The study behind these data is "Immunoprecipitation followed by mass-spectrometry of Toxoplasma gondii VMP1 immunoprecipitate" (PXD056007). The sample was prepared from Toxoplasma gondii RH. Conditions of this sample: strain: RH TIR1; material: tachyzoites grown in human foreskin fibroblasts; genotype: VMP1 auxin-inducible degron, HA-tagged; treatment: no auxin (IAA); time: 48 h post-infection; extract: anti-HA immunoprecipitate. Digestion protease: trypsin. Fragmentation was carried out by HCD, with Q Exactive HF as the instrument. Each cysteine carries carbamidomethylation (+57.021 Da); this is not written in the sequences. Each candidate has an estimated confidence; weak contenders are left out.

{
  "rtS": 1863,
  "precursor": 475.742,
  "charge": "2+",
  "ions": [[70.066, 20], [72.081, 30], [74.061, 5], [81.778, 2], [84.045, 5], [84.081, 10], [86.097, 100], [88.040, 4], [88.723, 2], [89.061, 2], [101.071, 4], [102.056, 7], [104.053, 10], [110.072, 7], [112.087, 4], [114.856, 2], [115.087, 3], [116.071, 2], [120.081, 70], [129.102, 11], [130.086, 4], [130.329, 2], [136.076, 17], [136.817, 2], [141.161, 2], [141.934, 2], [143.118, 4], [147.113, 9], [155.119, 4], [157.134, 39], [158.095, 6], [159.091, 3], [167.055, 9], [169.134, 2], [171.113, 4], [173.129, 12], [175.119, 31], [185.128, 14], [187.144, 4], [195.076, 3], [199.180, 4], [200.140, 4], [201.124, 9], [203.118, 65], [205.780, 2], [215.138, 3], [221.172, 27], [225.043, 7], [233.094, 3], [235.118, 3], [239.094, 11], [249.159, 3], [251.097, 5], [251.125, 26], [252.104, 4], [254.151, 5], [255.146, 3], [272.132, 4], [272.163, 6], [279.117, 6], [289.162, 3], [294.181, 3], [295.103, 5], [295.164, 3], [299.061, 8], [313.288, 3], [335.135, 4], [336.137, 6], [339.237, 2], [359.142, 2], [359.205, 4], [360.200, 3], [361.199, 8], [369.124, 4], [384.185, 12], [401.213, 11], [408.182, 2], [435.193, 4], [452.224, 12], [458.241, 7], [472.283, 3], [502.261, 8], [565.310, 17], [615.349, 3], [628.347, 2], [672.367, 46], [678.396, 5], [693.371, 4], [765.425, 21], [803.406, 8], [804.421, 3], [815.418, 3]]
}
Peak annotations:
* 175.12 = y1
* 401.21 = y3
* 502.26 = y4
* 615.35 = y5
* 672.37 = y6
* 803.41 = y7
* 279.12 = b2
* 336.14 = b3
* 158.10 = y1-17
* 384.19 = y3-17
* 251.13 = a2
* 143.12 = GL-28 internal
* 171.11 = GL internal
* 187.14 = LT-28 internal
* 215.14 = LT internal
* 70.07 = P immonium
* 74.06 = T immonium
* 84.05 = E-18 immonium
* 86.10 = L/I immonium
* 102.06 = E immonium
* 104.05 = M immonium
* 112.09 = R-17 immonium
* 120.08 = F immonium
Candidate: FMGLTPER - 0.99
Modified residues: none | Backbone bonds with an ion: 6 of 7 | Source protein: Rhoptry protein ROP13 (BN1205_096370, A0A0F7V8G6) | Neutral mass: 949.469 Da | Stretches of unproven order: P6-E7